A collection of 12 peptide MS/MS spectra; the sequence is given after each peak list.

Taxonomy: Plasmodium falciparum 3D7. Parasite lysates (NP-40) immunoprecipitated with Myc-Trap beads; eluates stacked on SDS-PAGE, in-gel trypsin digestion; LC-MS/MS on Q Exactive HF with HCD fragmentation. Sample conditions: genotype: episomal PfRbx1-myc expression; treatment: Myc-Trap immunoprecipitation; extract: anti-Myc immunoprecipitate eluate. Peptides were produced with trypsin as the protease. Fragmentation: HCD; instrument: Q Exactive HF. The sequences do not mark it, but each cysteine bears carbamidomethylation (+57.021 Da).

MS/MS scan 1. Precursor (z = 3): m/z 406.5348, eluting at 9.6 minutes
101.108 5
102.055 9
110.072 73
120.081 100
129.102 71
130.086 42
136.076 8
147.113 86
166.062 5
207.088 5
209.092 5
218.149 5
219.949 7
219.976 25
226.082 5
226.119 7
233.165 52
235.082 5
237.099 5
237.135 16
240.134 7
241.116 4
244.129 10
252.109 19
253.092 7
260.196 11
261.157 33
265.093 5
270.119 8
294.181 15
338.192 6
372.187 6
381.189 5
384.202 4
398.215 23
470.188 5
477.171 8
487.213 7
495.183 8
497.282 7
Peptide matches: {"KENDSFVHNK": "99%"}
PTMs: none
Precursor mass error: -0.9 ppm
Taxon: Plasmodium falciparum
Stretches of unproven order: K1-N3, S5-F6
Assigned peaks:
147.113	y1
261.157	y2
398.215	y3
497.282	y4
372.187	b3
487.213	b4
129.102	y1-H2O
130.086	y1-NH3
244.129	y2-NH3
381.189	y3-NH3
240.134	b2-H2O
241.116	b2-NH3
470.188	b4-NH3
101.108	a1
237.135	int(VH)
252.109	int(HN)
384.202	int(FVH)
102.055	immonium E
110.072	immonium H
120.081	immonium F

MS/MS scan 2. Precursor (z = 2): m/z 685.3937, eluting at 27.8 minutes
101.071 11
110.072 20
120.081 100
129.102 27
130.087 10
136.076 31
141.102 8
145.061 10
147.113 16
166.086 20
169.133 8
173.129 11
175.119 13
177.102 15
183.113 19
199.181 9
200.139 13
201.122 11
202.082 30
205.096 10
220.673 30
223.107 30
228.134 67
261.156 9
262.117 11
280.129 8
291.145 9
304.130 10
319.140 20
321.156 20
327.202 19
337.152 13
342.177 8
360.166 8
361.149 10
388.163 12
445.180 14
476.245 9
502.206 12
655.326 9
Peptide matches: {"LNVLLNNINTNK": "90%"}
PTMs: none
Precursor mass error: +0.2 ppm
Taxon: Plasmodium falciparum
Stretches of unproven order: L1-N2, L4-I8, N9-T10
Assigned peaks:
147.113	y1
261.156	y2
476.245	y4
228.134	b2
327.202	b3
129.102	y1-H2O
130.087	y1-NH3
200.139	a2

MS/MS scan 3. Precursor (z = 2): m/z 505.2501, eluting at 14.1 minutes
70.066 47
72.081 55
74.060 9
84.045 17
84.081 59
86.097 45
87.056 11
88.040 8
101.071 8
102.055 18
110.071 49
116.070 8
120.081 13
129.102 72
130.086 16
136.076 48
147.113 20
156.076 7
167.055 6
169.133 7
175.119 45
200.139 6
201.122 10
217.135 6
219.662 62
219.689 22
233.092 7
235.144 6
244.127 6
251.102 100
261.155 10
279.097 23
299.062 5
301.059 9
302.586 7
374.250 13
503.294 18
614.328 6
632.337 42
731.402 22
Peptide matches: {"DYVEEAKR": "99%"}
PTMs: none
Precursor mass error: -2.0 ppm
Taxon: Plasmodium falciparum
Stretches of unproven order: D1-Y2, A6-K7
Assigned peaks:
175.119	y1
374.250	y3
503.294	y4
632.337	y5
731.402	y6
279.097	b2
614.328	y5-H2O
88.040	a1
251.102	a2
200.139	int(AK)
72.081	immonium V
84.045	immonium E-H2O
84.081	immonium K-NH3
102.055	immonium E
136.076	immonium Y

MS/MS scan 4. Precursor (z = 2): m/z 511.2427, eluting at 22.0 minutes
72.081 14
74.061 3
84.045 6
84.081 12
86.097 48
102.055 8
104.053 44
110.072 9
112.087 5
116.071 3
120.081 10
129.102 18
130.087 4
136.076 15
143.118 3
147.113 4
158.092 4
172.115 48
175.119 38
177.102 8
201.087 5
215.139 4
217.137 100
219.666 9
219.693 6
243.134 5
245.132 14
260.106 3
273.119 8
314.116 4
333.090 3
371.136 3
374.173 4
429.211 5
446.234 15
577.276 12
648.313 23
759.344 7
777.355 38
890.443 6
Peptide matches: {"MIEAMGVDR": "99%"}
PTMs: none
Precursor mass error: -2.3 ppm
Taxon: Plasmodium falciparum
Stretches of unproven order: G6-D8
Assigned peaks:
175.119	y1
446.234	y4
577.276	y5
648.313	y6
777.355	y7
890.443	y8
245.132	b2
374.173	b3
158.092	y1-NH3
273.119	y2-NH3
429.211	y4-NH3
759.344	y7-H2O
217.137	a2
201.087	int(EA)
215.139	int(IE-CO)
243.134	int(IE)
260.106	int(AMG)
72.081	immonium V
84.045	immonium E-H2O
86.097	immonium L/I
102.055	immonium E
104.053	immonium M
112.087	immonium R-NH3

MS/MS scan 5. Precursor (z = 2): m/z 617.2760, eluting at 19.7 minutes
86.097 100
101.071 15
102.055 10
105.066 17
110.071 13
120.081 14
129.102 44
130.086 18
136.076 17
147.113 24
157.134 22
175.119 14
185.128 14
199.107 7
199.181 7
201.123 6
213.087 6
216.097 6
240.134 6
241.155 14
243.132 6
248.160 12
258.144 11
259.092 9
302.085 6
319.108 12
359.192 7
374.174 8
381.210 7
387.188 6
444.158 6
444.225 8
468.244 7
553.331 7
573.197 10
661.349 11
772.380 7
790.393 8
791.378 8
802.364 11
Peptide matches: {"LASCGNYSSFK": "90%"}
PTMs: only the fixed ones
Precursor mass error: -9.8 ppm
Taxon: Plasmodium falciparum
Stretches of unproven order: L1-A2, S3-C4, G5-Y7, S9-F10
Assigned peaks:
147.113	y1
381.210	y3
468.244	y4
802.364	y7
185.128	b2
129.102	y1-H2O
130.086	y1-NH3
157.134	a2
319.108	int(ASC)
86.097	immonium L/I
120.081	immonium F
136.076	immonium Y

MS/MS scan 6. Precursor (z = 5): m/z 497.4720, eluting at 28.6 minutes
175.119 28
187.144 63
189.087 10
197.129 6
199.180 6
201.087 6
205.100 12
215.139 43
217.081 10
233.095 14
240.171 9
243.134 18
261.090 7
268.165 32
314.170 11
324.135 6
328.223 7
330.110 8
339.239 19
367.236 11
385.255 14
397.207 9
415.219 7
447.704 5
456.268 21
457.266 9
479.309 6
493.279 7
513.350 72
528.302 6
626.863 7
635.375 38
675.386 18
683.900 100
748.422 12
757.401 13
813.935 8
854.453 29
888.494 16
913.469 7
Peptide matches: {"TLIEALDTMEPPKRPYDKPLR": "99%"}
PTMs: none
Precursor mass error: -0.7 ppm
Taxon: Plasmodium falciparum
Stretches of unproven order: T1-L2, L6-T8, P12-R14, P15-D17, P19-L20
Assigned peaks:
175.119	y1
385.255	y3
513.350	y4
888.494	y7
635.375	y10²⁺
683.900	y11²⁺
456.268	y11³⁺
748.422	y12²⁺
813.935	y13²⁺
215.139	b2
328.223	b3
457.266	b4
528.302	b5
626.863	y10-NH3²⁺
675.386	y11-NH3²⁺
913.469	y15-NH3²⁺
197.129	b2-H2O
187.144	a2
189.087	int(DT-CO)
201.087	int(EA)
205.100	int(TM-CO)
217.081	int(DT)
233.095	int(TM)
243.134	int(IE)
261.090	int(ME)
314.170	int(IEA)
339.239	int(KPL)
479.309	int(PPKR)
757.401	int(PKRPYD)

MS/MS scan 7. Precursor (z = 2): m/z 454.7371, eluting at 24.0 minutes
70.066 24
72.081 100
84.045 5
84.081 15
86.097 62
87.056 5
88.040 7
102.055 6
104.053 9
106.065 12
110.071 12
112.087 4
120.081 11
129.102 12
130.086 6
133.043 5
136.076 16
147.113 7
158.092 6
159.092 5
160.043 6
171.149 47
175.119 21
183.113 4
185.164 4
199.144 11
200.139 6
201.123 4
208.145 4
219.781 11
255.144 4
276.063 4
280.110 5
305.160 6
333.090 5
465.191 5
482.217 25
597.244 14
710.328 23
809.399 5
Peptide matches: {"VVIDCFR": "99%"}
PTMs: only the fixed ones
Precursor mass error: +1.2 ppm
Taxon: Plasmodium falciparum
Stretches of unproven order: C5-F6
Assigned peaks:
175.119	y1
482.217	y3
597.244	y4
710.328	y5
809.399	y6
199.144	b2
158.092	y1-NH3
305.160	y2-NH3
465.191	y3-NH3
171.149	a2
276.063	int(DC)
72.081	immonium V
86.097	immonium L/I
88.040	immonium D
112.087	immonium R-NH3
120.081	immonium F
133.043	immonium C(cam)

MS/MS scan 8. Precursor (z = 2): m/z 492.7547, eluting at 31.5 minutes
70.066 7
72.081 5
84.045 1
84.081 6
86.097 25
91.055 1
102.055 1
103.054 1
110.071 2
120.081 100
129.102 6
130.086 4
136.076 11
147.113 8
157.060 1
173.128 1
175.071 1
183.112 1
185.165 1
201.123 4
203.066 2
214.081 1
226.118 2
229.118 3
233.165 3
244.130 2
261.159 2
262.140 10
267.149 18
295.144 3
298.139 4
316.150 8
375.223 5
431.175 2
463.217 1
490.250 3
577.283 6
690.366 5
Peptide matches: {"FFLSDLDK": "99%"}
PTMs: none
Precursor mass error: -1.6 ppm
Taxon: Plasmodium falciparum
Stretches of unproven order: none
Assigned peaks:
147.113	y1
262.140	y2
375.223	y3
490.250	y4
577.283	y5
690.366	y6
295.144	b2
129.102	y1-H2O
130.086	y1-NH3
244.130	y2-H2O
267.149	a2
173.128	int(LS-CO)
175.071	int(SD-CO)
183.112	int(LS-H2O)
201.123	int(LS)
203.066	int(SD)
229.118	int(DL)
233.165	int(FL-CO)
261.159	int(FL)
298.139	int(LSD-H2O)
316.150	int(LSD)
431.175	int(SDLD)
463.217	int(FLSD)
84.081	immonium K-NH3
86.097	immonium L/I
120.081	immonium F

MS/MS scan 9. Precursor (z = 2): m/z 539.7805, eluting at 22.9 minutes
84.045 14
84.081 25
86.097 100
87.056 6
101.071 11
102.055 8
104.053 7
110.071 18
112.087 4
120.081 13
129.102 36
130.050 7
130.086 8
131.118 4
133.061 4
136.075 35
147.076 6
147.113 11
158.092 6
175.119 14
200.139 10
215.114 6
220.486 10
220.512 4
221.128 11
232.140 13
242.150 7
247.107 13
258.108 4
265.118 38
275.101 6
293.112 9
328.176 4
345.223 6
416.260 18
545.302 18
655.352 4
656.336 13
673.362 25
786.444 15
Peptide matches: {"EYIQEAIGR": "99%"}
PTMs: none
Precursor mass error: +0.9 ppm
Taxon: Plasmodium falciparum
Stretches of unproven order: E1-Y2
Assigned peaks:
175.119	y1
232.140	y2
345.223	y3
416.260	y4
545.302	y5
673.362	y6
786.444	y7
293.112	b2
158.092	y1-NH3
215.114	y2-NH3
655.352	y6-H2O
656.336	y6-NH3
328.176	y6-H2O²⁺
275.101	b2-H2O
102.055	a1
265.118	a2
242.150	int(IQ)
258.108	int(QE)
84.045	immonium E-H2O
86.097	immonium L/I
101.071	immonium Q
112.087	immonium R-NH3
136.075	immonium Y

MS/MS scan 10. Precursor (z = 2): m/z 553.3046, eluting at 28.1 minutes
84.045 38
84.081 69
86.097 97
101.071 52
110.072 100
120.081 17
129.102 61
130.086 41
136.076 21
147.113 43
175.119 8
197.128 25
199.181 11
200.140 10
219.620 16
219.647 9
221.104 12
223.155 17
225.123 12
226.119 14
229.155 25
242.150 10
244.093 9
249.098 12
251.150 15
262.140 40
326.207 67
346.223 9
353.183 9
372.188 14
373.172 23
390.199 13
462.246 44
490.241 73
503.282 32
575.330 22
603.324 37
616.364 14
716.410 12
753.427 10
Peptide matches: {"[-17.0265]-QLQHILQDK": "99%"}
PTMs: cyclisation to pyroglutamate on the N-terminus
Precursor mass error: +1.7 ppm
Taxon: Plasmodium falciparum
Stretches of unproven order: Q1-L2
Assigned peaks:
147.113	y1
262.140	y2
390.199	y3
503.282	y4
616.364	y5
753.427	y6
225.123	b2
353.183	b3
490.241	b4
603.324	b5
716.410	b6
129.102	y1-H2O
130.086	y1-NH3
372.188	y3-H2O
373.172	y3-NH3
84.045	a1
197.128	a2
462.246	a4
575.330	a5
223.155	int(HI-CO)
242.150	int(LQ)
244.093	int(QD)
251.150	int(HI)
84.081	immonium K-NH3
86.097	immonium L/I
101.071	immonium Q
110.072	immonium H

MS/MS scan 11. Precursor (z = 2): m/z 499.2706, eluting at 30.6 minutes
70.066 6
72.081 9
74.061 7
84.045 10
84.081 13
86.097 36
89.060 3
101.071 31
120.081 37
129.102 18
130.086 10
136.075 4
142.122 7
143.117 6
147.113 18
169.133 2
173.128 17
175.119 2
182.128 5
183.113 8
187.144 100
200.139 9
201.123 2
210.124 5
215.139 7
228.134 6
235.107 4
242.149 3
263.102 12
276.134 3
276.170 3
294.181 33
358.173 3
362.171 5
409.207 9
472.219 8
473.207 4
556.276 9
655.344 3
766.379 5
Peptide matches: {"TIQVFDFK": "99%"}
PTMs: none
Precursor mass error: -1.4 ppm
Taxon: Plasmodium falciparum
Stretches of unproven order: T1-I2
Assigned peaks:
147.113	y1
294.181	y2
409.207	y3
556.276	y4
655.344	y5
215.139	b2
129.102	y1-H2O
130.086	y1-NH3
276.170	y2-H2O
766.379	y6-NH3
74.061	a1
187.144	a2
200.139	int(QV-CO)
228.134	int(QV)
235.107	int(FD-CO)
242.149	int(IQ)
263.102	int(FD)
362.171	int(VFD)
72.081	immonium V
84.045	immonium Q-NH3
84.081	immonium K-NH3
86.097	immonium L/I
101.071	immonium Q
120.081	immonium F

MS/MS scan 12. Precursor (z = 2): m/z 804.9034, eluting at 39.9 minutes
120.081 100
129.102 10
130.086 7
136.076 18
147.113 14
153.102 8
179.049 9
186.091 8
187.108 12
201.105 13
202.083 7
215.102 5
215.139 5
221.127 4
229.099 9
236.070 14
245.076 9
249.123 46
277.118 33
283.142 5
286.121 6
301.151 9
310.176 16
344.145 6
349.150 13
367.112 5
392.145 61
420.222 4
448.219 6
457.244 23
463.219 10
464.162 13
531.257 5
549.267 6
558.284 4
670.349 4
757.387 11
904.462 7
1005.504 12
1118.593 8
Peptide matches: {"FEDVLTFSNVFYK": "99%"}
PTMs: none
Precursor mass error: +3.2 ppm
Taxon: Plasmodium falciparum
Stretches of unproven order: F1-E2, N9-V10
Assigned peaks:
147.113	y1
310.176	y2
457.244	y3
670.349	y5
757.387	y6
904.462	y7
1005.504	y8
1118.593	y9
277.118	b2
392.145	b3
129.102	y1-H2O
130.086	y1-NH3
249.123	a2
187.108	int(DV-CO)
202.083	int(SN)
215.102	int(DV)
215.139	int(LT)
245.076	int(ED)
283.142	int(SNV-H2O)
301.151	int(SNV)
344.145	int(EDV)
349.150	int(FSN)
448.219	int(FSNV)
120.081	immonium F
136.076	immonium Y